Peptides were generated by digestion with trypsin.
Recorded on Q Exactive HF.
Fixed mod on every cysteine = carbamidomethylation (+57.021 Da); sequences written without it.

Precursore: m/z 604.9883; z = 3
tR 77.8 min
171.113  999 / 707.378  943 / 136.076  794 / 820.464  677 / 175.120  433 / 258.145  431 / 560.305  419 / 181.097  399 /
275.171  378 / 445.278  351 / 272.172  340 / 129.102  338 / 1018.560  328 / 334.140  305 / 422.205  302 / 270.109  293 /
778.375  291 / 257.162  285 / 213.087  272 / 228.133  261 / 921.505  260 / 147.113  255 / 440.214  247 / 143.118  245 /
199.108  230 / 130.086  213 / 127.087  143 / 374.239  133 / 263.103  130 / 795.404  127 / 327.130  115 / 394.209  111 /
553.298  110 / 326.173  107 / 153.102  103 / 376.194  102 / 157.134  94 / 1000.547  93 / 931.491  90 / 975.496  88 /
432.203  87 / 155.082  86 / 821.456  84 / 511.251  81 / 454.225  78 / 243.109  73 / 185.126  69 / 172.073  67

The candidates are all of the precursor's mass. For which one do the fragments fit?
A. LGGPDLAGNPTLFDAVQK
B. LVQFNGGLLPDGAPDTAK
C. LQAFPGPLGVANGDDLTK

Answer: A
b and y ions matched in the spectrum: 14 for A, 1 for B and 1 for C.

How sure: near certain, 99%
Matched peaks: 127.09 is GP-28 internal, 129.10 is y(1)-18, 130.09 is y(1)-17, 143.12 is a(2), 147.11 is y(1), 153.10 is b(2)-18, 155.08 is GP internal, 171.11 is b(2), 172.07 is GN internal, 181.10 is PT-18 internal, 199.11 is PT internal, 213.09 is PD internal, 228.13 is b(3), 243.11 is AGN internal, 257.16 is y(2)-18, 258.15 is y(2)-17, 263.10 is FD internal, 270.11 is GPD internal, 275.17 is y(2), 326.17 is PDL internal, 327.13 is GGPD internal, 334.14 is FDA internal, 374.24 is y(3), 422.21 is b(5)-18, 440.21 is b(5), 445.28 is y(4), 553.30 is b(6), 560.31 is y(5), 707.38 is y(6), 778.38 is b(9)-17, 795.40 is b(9), 820.46 is y(7), 921.51 is y(8), 975.50 is b(11)-18, 1000.55 is y(9)-18, 1018.56 is y(9)